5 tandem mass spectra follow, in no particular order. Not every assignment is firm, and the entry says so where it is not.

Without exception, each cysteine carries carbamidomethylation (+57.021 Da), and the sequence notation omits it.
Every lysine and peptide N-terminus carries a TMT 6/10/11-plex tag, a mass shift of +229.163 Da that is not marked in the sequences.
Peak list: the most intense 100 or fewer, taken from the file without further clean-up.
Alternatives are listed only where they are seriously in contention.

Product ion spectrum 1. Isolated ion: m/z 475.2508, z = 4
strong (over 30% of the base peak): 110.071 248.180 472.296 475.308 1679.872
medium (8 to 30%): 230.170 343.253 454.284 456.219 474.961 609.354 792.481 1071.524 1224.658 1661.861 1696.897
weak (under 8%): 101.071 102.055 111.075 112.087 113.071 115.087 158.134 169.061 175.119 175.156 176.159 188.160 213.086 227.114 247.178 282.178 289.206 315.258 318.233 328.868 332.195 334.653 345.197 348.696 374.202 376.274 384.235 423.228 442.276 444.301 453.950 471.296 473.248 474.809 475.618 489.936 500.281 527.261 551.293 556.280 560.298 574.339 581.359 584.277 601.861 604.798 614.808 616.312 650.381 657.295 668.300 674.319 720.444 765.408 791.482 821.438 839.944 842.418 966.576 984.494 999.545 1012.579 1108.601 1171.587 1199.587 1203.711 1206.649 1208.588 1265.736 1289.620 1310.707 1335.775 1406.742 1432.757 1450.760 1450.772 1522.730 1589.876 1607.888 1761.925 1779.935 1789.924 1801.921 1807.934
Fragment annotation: no ion series assigned
Top candidate: none found
Neutral mass: 1896.974 Da

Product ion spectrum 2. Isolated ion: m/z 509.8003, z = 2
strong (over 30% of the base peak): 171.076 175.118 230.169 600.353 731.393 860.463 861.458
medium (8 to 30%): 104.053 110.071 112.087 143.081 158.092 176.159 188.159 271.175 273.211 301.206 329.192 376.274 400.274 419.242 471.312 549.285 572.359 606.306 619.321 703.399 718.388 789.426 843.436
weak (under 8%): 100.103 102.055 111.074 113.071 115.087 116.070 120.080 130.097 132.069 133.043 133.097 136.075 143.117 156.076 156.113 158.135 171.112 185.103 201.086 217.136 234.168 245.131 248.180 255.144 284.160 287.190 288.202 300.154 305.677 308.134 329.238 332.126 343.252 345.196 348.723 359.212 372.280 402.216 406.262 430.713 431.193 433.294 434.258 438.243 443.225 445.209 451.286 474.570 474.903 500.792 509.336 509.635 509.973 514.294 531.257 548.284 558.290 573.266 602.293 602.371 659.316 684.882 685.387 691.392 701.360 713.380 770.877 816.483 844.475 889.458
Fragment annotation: y1 +R at 175.118 | y2 +I at 288.202 | y3 +M at 419.242 | y4 +E at 548.284 | y5 +A at 619.321 | y6 +V at 718.388 | b1 +A at 301.206 | b2 +V at 400.274 | b3 +A at 471.312 | b4 +E at 600.353 | b5 +M at 731.393 | b6 +I at 844.475 | y1-NH3 at 158.092 | y2-NH3 at 271.175 | y3-NH3 at 402.216 | y4-NH3 at 531.257 | y5-NH3 at 602.293 | y6-NH3 at 701.360 | b5-H2O at 713.380 | a1 at 273.211 | a2 at 372.280 | a4 at 572.359 | a5 at 703.399 | a6 at 816.483 | p-H2O++ at 500.792 | internal-VA-CO at 143.117 | internal-VA at 171.112 | internal-AE at 201.086 | internal-MI-CO at 217.136 | internal-MI at 245.131 | internal-VAE at 300.154 | internal-AEM at 332.126 | internal-VAEM at 431.193 | internal-AEMI at 445.209 | imm E at 102.055 | imm M at 104.053 | imm R-NH3 at 112.087 | intact tag at 230.169
Top candidate: AVAEMIR
Est. probability: 95%
Modifications: only the fixed ones; Error: +1.6 ppm; Explained intensity: 54%; Backbone bonds with an ion: 6 of 6; Neutral mass: 1017.586 Da; Order not fixed by the main ion series: none

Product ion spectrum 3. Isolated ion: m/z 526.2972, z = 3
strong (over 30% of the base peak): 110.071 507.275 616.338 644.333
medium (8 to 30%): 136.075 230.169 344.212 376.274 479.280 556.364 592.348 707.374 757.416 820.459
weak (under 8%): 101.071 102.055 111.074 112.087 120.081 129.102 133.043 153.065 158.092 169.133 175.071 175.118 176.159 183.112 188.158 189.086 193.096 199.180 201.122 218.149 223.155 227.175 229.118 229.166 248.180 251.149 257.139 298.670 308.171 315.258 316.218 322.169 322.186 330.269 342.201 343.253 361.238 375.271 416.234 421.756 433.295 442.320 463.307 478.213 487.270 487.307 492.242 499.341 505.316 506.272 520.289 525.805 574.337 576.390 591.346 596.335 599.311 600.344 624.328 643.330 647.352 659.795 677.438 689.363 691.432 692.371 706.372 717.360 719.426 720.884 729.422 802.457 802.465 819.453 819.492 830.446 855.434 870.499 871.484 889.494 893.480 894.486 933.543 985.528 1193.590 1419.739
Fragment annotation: y1 +K at 376.274 | y2 +G at 433.295 | y5 +VCQ at 820.459 | b2 +VL at 442.320 | b3 +G at 499.341 | p-H2O+++ at 520.289 | imm Q at 101.071 | imm E at 102.055 | imm C(cam) at 133.043 | intact tag at 230.169
Top candidate: VLGEEVCQGK
Est. probability: 20%
Could also be: ADAHFETLSK, 15%
The fragments do not clearly separate these candidates.
Neutral mass: 1575.870 Da

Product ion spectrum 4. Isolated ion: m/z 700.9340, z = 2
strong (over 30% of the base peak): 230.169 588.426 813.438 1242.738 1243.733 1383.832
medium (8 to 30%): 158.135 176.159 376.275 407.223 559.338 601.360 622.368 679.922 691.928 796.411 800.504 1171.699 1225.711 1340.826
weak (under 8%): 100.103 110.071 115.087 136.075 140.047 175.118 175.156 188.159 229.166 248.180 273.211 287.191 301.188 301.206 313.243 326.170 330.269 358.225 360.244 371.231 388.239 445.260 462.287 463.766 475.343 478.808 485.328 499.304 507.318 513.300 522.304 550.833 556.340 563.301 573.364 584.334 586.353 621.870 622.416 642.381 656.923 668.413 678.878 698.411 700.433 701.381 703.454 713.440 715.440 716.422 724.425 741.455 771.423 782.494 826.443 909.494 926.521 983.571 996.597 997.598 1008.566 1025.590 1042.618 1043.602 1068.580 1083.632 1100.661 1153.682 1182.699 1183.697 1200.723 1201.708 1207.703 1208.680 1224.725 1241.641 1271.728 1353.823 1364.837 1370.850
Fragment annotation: y1 +K at 376.275 | y2 +V at 475.343 | y3 +I at 588.426 | y4 +D at 703.454 | y5 +P at 800.504 | y6++ +R at 478.808 | y7++ +G at 507.318 | y8 +S at 1100.661 | y8++ at 550.833 | b1 +A at 301.206 | b2 +S at 388.239 | b3 +G at 445.260 | b4 +R at 601.360 | b5 +P at 698.411 | b6 +D at 813.438 | b6++ at 407.223 | b7 +I at 926.521 | b7++ at 463.766 | b8 +V at 1025.590 | b8++ at 513.300 | y5-H2O at 782.494 | y7-NH3 at 996.597 | y8-NH3 at 1083.632 | b4-NH3 at 584.334 | b6-NH3 at 796.411 | b7-NH3 at 909.494 | b8-NH3 at 1008.566 | a1 at 273.211 | a2 at 360.244 | a4 at 573.364 | a8 at 997.598 | p-H2O++ at 691.928 | internal-PDI at 326.170 | intact tag at 230.169
Top candidate: ASGRPDIVK
Est. probability: 99%
Modifications: only the fixed ones; Error: -1.3 ppm; Explained intensity: 40%; Backbone bonds with an ion: 8 of 8; Neutral mass: 1399.853 Da; Order not fixed by the main ion series: none

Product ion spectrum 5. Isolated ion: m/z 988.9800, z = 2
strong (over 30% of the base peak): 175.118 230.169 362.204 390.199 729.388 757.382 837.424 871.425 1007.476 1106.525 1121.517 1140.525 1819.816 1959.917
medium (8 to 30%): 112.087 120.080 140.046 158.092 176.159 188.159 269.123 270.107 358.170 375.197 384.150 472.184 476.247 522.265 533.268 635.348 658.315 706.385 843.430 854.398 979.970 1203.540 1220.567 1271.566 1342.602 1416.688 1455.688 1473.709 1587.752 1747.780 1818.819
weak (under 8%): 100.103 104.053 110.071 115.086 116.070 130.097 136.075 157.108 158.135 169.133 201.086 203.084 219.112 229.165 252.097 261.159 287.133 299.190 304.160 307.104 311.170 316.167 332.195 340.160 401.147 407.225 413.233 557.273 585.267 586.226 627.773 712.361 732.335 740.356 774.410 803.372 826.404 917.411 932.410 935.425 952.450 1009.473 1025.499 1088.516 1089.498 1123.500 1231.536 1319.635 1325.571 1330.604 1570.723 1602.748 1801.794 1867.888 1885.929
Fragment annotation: y1 +R at 175.118 | y2 +E at 304.160 | y3 +A at 375.197 | y4 +F at 522.265 | y5 +L at 635.348 | y6 +A at 706.385 | y7 +M at 837.424 | y8 +D at 952.450 | y9 +G at 1009.473 | y10 +P at 1106.525 | y11 +N at 1220.567 | y12 +V at 1319.635 | y13 +P at 1416.688 | y14 +G at 1473.709 | y15 +N at 1587.752 | b1 +C at 390.199 | b4 +NGP at 658.315 | b5 +V at 757.382 | b6 +N at 871.425 | b8 +PG at 1025.499 | b9 +D at 1140.525 | b10 +M at 1271.566 | b11 +A at 1342.602 | b12 +L at 1455.688 | b13 +F at 1602.748 | y1-H2O at 157.108 | y1-NH3 at 158.092 | y2-NH3 at 287.133 | y3-NH3 at 358.170 | y8-NH3 at 935.425 | y10-H2O at 1088.516 | y10-NH3 at 1089.498 | y11-NH3 at 1203.540 | y15-NH3 at 1570.723 | b5-NH3 at 740.356 | b6-NH3 at 854.398 | b9-NH3 at 1123.500 | b11-NH3 at 1325.571 | a1 at 362.204 | a2 at 476.247 | a3 at 533.268 | a5 at 729.388 | a6 at 843.430 | p-H2O++ at 979.970 | internal-AE at 201.086 | internal-MA at 203.084 | internal-FA at 219.112 | internal-LF at 261.159 | internal-NGP at 269.123 | internal-PGD at 270.107 | internal-PVN at 311.170 | internal-MAL at 316.167 | internal-ALF at 332.195 | internal-NPGD at 384.150 | internal-PGDM at 401.147 | internal-PGDMA at 472.184 | internal-PGDMAL at 585.267 | imm M at 104.053 | imm R-NH3 at 112.087 | imm F at 120.080 | intact tag at 230.169
Top candidate: CNGPVNPGDMALFAER
Est. probability: 99%
Modifications: only the fixed ones; Error: +0.4 ppm; Explained intensity: 75%; Backbone bonds with an ion: 15 of 15; Neutral mass: 1975.945 Da; Order not fixed by the main ion series: none

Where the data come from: The biological source of the sample is Nematostella vectensis. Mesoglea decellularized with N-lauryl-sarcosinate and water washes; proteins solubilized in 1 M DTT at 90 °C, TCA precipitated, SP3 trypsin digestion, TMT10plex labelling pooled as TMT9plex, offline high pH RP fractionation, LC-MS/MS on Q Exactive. Peptides were produced with trypsin as the protease. Acquired on Q Exactive.